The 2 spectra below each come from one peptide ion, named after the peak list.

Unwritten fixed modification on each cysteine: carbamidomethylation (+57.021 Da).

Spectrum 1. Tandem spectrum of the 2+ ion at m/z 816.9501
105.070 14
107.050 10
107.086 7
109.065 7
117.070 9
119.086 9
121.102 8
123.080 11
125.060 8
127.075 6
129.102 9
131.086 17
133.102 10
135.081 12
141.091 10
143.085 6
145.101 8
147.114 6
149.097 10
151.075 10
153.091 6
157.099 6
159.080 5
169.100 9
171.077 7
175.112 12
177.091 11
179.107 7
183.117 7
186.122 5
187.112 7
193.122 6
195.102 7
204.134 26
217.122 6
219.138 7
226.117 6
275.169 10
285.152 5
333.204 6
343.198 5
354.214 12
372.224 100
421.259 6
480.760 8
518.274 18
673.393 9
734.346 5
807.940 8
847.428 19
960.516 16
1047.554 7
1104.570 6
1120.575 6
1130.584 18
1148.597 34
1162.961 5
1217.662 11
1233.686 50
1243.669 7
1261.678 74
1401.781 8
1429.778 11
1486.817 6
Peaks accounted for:
y1: 147.114
y2: 204.134
y3: 275.169
y4: 372.224
y7: 673.393
b4: 518.274
b6: 734.346
b7: 847.428
b8: 960.516
b8 2+: 480.760
b9: 1047.554
b10: 1148.597
b11: 1261.678
b13: 1429.778
b14: 1486.817
y1-H2O: 129.102
y2-H2O: 186.122
y4-H2O: 354.214
b10-H2O: 1130.584
b11-H2O: 1243.669
a11: 1233.686
a13: 1401.781
parent-H2O 2+: 807.940
internal PAG: 226.117
Proposed peptides:
1. RFVDESLLSTLPAGK	0.99
Matched intensity: 59%; Source protein: Cytochrome b-c1 complex subunit 2, mitochondrial (QCR2, P07257); Observed mass: 1631.886 Da

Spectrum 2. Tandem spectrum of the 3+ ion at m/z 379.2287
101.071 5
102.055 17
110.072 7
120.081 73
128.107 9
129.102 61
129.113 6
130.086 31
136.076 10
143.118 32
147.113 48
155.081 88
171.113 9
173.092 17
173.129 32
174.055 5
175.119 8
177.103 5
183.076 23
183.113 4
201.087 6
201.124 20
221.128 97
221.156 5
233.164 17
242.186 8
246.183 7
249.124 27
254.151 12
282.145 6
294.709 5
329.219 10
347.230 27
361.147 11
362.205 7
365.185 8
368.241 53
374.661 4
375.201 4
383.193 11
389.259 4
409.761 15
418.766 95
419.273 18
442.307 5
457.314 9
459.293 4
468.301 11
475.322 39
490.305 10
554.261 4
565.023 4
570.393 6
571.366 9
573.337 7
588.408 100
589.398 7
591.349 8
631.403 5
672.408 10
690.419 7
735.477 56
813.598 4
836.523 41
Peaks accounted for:
y1: 147.113
y2: 246.183
y3: 347.230
y4: 475.322
y5: 588.408
y5 2+: 294.709
y6: 735.477
y6 2+: 368.241
y7: 836.523
y7 2+: 418.766
y8 2+: 468.301
b2: 201.087
y1-H2O: 129.102
y1-NH3: 130.086
y3-H2O: 329.219
y4-H2O: 457.314
y5-H2O: 570.393
y7-H2O 2+: 409.761
y8-H2O 2+: 459.293
b2-H2O: 183.076
b3-H2O: 282.145
b4-H2O: 383.193
a1: 102.055
a2: 173.092
internal AV-CO: 143.118
internal AV: 171.113
internal VT-CO: 173.129
internal VT-H2O: 183.113
internal VT: 201.124
internal TF-CO: 221.128
internal LK: 242.186
internal TF: 249.124
internal TFL: 362.205
internal TFLK: 490.305
imm F: 120.081
Proposed peptides:
1. EAVTFLKTVK	0.99
Matched intensity: 78%; Source protein: Dihydrolipoyllysine-residue succinyltransferase component of 2-oxoglutarate dehydrogenase complex, mitochondrial (KGD2, P19262); Observed mass: 1134.664 Da

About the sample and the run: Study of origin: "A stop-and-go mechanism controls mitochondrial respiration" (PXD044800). Sample: Saccharomyces cerevisiae. The sample: material: mitochondria. The protease used was trypsin. Run on Orbitrap Exploris 480.